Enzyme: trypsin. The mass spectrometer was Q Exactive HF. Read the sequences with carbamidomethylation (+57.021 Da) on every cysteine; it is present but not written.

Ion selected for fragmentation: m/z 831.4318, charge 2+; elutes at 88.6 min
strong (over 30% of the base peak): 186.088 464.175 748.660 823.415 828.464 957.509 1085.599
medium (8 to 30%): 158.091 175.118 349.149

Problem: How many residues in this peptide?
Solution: The peptide has 14 residues.

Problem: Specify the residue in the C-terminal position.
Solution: That is arginine (R).

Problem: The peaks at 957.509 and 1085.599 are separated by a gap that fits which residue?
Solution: The spacing comes out at 128.090. That corresponds to lysine (K), residue mass 128.095.

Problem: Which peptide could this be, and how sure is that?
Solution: NAYDIKEAQVNQIR
Chance of being right: 0.99

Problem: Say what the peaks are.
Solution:
158.09 a(2)
175.12 y(1)
186.09 b(2)
349.15 b(3)
464.18 b(4)
828.46 y(7)
957.51 y(8)
1085.60 y(9)

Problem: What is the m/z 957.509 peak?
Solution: m/z 957.509 is y(8): the last 8 residues (EAQVNQIR), charge 1+.